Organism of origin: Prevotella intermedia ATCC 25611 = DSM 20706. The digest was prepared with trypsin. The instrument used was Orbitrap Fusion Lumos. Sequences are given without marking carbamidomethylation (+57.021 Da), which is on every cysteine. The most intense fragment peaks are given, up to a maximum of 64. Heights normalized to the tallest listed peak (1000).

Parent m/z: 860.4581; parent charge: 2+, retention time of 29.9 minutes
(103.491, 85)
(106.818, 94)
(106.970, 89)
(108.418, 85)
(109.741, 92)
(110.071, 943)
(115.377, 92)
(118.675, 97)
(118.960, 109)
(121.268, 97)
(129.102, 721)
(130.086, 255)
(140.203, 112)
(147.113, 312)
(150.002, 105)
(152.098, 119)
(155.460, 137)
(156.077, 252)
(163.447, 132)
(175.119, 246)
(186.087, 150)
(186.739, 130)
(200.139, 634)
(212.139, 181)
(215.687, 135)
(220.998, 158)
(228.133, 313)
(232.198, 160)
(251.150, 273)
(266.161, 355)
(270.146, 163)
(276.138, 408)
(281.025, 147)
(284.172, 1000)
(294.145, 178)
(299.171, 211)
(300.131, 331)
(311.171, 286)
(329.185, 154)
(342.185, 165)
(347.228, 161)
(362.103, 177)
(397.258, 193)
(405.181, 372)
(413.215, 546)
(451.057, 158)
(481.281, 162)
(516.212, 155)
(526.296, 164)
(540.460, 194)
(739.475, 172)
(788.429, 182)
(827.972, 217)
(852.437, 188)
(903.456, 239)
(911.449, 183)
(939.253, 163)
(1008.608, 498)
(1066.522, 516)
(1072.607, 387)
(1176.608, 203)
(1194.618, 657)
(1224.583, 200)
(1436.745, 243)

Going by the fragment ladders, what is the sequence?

With a charge of 2+, the precursor at m/z 860.4581 amounts to 1718.902 Da as a neutral molecule.

From a start of water plus a proton (19.018), the y ions read from the C-terminal end:
y1 147.113: +128.095 = K
y2 284.172: +137.059 = H
y3 397.258: +113.086 = L/I
y(n) 788.429: +391.171 = residues not identified by this step
y(n) 903.456: +115.027 = D
y(n) 1066.522: +163.066 = Y
y(n) 1194.618: +128.096 = K
Delta (MH+ - last y): 525.29 = residues not identified by this step

For the b series, read from the N-terminus and start from a proton (1.007):
b(n) 299.171: +298.164 = residues not identified by this step
b(n) 413.215: +114.044 = N
b(n) 526.296: +113.081 = L/I
b(n) 1224.583: +698.287 = residues not identified by this step
b(n) 1436.745: +212.162 = a mass that would fit L/I + V
From the last b ion to the whole peptide (MH+ - H2O): 265.15 = a mass that would fit H + K

Across the two ladders, b 1224.583 to the complement of y 788.429: 292.10 = a mass that would fit E + Y
Across the two ladders, b 1224.583 to the complement of y 397.258: 99.08 = V

Sequence with mass gaps: <gap 298.164>NLKYD<gap 292.10>VLHK. Mass does not tell L from I, so L stands for either.

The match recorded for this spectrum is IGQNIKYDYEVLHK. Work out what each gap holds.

298.164 Da is IGQ, whose residues add up to 298.164.
292.10 Da is YE, whose residues add up to 292.106.
Whole peptide: calculated 1718.899 Da, measured 1718.902.

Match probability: 99%
Ion assignments: immonium H = 110.07 | y1-H2O = 129.10 | y1-NH3 = 130.09 | y1 = 147.11 | y2-H2O = 266.16 | y2 = 284.17 | b3 = 299.17 | int GQN = 300.13 | y3 = 397.26 | b4 = 413.22 | b5 = 526.30 | y6 = 788.43 | y7 = 903.46 | y8 = 1066.52 | y9-H2O = 1176.61 | y9 = 1194.62 | b10 = 1224.58 | b12 = 1436.75